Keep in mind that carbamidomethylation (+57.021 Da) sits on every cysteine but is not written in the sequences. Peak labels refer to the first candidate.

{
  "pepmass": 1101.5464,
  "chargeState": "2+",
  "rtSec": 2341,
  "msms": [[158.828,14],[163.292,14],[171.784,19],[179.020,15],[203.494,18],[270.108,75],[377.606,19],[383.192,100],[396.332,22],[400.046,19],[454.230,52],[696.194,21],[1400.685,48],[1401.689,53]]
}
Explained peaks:
270.108 → b2
383.192 → b3
454.230 → b4
1400.685 → y13
1401.689 → y13 isotope
Proposed sequence: [Delta:H(2)C(2)]-ENIAYGKPDATDEEIIQAAK (uncertain, 40%)
Neutral mass: 2201.078 Da

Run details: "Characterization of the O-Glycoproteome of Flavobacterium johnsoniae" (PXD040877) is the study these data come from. The analysed material came from Flavobacterium johnsoniae UW101. Recorded for this sample: strain: UW101; extract: SDS-PAGE gel bands, trypsin digest. The proteins underwent trypsin digestion. The instrument used was Orbitrap Fusion Lumos.